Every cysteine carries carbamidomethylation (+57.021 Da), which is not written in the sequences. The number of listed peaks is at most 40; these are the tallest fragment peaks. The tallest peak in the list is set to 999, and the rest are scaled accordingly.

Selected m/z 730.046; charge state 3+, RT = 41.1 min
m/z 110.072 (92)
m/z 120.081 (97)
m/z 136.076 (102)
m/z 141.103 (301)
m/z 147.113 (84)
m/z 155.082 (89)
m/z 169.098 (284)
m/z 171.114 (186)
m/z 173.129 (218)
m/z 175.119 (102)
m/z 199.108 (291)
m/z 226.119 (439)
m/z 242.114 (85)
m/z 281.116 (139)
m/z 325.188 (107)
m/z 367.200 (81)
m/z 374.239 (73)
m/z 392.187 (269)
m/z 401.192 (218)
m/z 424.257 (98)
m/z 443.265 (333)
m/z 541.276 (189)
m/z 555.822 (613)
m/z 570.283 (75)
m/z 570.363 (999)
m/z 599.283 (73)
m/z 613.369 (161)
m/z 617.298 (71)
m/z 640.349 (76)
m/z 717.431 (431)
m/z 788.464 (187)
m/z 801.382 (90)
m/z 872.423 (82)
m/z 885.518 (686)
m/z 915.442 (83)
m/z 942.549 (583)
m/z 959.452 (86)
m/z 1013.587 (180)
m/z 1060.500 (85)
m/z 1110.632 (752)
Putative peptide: PTPASYTTASTPAGPAFPVQVK [99%]
Theoretical neutral mass: 2187.1212 Da; Share of listed intensity explained: 84%; Bonds covered: 12 of 21; From protein: Thyroid receptor-interacting protein 6 (TRIP6, Q15654); Organism: Homo sapiens; Residues the ladder does not order: P1-T2, P3-A4, S5-Y6, T7-T11, P18-V19, Q20-V21
Annotation: 120.081 F immonium | 136.076 Y immonium | 141.103 PA-CO internal | 147.113 y1 | 155.082 GP internal | 169.098 PA internal | 171.114 a2 | 199.108 b2 | 226.119 PAG internal | 325.188 PVQ internal | 367.200 b4 | 374.239 y3 | 424.257 PVQV internal | 443.265 y8^2+ | 541.276 PAGPAF internal | 555.822 y11^2+ | 570.363 y5 | 599.283 b6-H2O | 617.298 b6 | 640.349 PAFPVQ internal | 717.431 y6 | 788.464 y7 | 801.382 b8-H2O | 872.423 b9-H2O | 885.518 y8 | 942.549 y9 | 959.452 b10-H2O | 1013.587 y10 | 1060.500 b11-H2O | 1110.632 y11

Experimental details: The sample is from Homo sapiens. The fragmentation method was HCD.